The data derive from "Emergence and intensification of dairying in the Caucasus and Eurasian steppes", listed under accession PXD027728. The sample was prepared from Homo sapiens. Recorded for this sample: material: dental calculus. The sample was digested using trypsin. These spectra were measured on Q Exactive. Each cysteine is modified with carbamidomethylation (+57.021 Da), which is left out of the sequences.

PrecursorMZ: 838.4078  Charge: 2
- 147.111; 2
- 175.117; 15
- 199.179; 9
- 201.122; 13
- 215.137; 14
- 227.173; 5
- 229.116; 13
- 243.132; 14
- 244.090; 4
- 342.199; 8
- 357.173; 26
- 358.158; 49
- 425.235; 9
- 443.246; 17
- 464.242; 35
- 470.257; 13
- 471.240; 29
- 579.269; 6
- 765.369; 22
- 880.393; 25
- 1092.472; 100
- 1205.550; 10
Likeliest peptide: IQ[Deamidated]N[Deamidated]LLPDDSVDSTTR, probability 75%; else IQ[Deamidated]NLLPDDSVDSTTR isolated at M+1, probability 25%
Source protein: Serpin B10 (SERPINB10, P48595) | Position in protein: 166-180 | Taxon: Homo sapiens | Measured neutral mass: 1674.801 Da
Labelled peaks, taking the likeliest candidate: {"y(1)": 175.117, "y(4)": 464.242, "y(5)": 579.269, "y(7)": 765.369, "y(8)": 880.393, "y(10)": 1092.472, "y(11)": 1205.550, "b(2)": 243.132, "b(3)": 358.158, "b(4)": 471.240, "a(2)": 215.137, "a(4)": 443.246, "internal LL-CO": 199.179, "internal N[Deamidated]L-CO": 201.122, "internal LL": 227.173, "internal N[Deamidated]L": 229.116, "internal N[Deamidated]LL": 342.199}